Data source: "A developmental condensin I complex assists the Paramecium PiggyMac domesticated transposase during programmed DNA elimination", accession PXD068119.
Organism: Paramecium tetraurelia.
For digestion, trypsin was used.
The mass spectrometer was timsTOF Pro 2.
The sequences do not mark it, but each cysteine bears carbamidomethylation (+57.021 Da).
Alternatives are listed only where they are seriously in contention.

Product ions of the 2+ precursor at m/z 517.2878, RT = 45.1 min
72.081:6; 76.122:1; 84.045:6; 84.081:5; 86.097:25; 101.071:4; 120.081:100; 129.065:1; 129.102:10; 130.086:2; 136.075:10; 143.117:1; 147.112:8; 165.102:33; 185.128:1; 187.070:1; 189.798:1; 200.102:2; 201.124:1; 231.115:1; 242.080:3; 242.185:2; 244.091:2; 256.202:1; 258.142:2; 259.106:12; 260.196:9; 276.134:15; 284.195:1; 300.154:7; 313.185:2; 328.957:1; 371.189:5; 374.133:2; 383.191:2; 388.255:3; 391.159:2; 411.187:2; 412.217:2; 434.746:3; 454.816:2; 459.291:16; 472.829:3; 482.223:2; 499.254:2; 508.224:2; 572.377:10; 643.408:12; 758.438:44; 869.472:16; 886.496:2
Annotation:
147.112  y1 +K
260.196  y2 +L
388.255  y3 +Q
459.291  y4 +A
572.377  y5 +L
643.408  y6 +A
758.438  y7 +D
886.496  y8 +Q
276.134  b2 +FQ
391.159  b3 +D
129.102  y1-18
130.086  y1-17
242.185  y2-18
869.472  y8-17
434.746  y8-18^2+
259.106  b2-17
374.133  b3-17
185.128  internal AL
187.070  internal DA
200.102  internal AQ
244.091  internal QD
300.154  internal DAL
313.185  internal LAQ
371.189  internal DALA
84.045  Imm-Q-17
84.081  Imm-K-17
86.097  Imm-L/I
101.071  Imm-Q
120.081  Imm-F
Candidate: FQDALAQLK [high]
Modified residues: none
Elemental formula: C47H76N12O14
Explained intensity: 80%
Cleavages seen: 8 of 8
Observed mass: 1032.561 Da